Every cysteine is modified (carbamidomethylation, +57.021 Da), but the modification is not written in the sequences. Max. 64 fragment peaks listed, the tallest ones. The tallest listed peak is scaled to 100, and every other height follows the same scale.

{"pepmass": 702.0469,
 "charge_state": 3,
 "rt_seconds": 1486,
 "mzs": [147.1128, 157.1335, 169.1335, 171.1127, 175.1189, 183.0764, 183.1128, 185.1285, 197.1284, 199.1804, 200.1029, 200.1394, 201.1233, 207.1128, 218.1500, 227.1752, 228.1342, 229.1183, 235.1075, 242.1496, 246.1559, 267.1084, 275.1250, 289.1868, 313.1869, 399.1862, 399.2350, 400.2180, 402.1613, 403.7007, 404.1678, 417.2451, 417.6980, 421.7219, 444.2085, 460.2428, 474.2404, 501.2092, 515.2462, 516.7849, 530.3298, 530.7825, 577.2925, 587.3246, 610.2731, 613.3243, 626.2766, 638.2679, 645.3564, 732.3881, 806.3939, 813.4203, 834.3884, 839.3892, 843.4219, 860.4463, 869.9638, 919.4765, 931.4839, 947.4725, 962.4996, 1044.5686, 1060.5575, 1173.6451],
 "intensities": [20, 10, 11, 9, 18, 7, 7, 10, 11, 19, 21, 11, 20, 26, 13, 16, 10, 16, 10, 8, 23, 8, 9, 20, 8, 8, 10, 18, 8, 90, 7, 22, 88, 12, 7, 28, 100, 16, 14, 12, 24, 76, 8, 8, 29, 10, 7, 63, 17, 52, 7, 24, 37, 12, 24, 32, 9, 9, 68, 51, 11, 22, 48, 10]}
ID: AYEHHPVILIAQSDIQAAK
Confidence: 0.99
PTMs: none
Chemical formula: C95H150N26O28
Theoretical neutral mass: 2103.1113 Da
Share of listed intensity explained: 79%
Bond coverage: 15 of 18
Protein's organism: Aliivibrio salmonicida
Neutral mass: 2103.119 Da
Labelled peaks:
147.1128 y1
157.1335 internal IA-CO
169.1335 internal PV-CO
185.1285 internal IA
197.1284 internal PV
199.1804 internal IL-CO
200.1029 internal AQ
200.1394 y2-H2O
201.1233 y2-NH3
207.1128 a2
218.1500 y2
227.1752 internal IL
229.1183 internal DI
235.1075 b2
242.1496 internal IQ
267.1084 internal EH
275.1250 internal HH
289.1868 y3
313.1869 internal IAQ
399.2350 y4-H2O
400.2180 y4-NH3
402.1613 internal AQSD
404.1678 internal EHH
417.2451 y4
417.6980 b7 2+
421.7219 y8-H2O 2+
444.2085 internal QSDI
474.2404 b8 2+
501.2092 b4
530.3298 y5
530.7825 b9 2+
587.3246 b10 2+
610.2731 a5
638.2679 b5
645.3564 y6
732.3881 y7
806.3939 a7
834.3884 b7
843.4219 y8-NH3
860.4463 y8
919.4765 a8
931.4839 y9
947.4725 b8
1044.5686 y10
1060.5575 b9
1173.6451 b10

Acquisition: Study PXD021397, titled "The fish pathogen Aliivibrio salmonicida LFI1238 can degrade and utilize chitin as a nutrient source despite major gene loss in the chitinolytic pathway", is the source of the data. Organism of origin: Aliivibrio salmonicida LFI1238. Cultures in minimal medium with 1% beta-chitin harvested at mid-exponential phase; supernatant, pellet and chitin-bound fractions; BugBuster lysis, TCA precipitation, short SDS-gel cleanup, in-gel trypsin digestion, C18 ZipTip; label-free LC-MS/MS on Q Exactive. Conditions of this sample: strain: LFI1238; medium: minimal medium with 1% beta-chitin as sole carbon source; time: mid-exponential phase. Digested with trypsin. Measured on Q Exactive (HCD).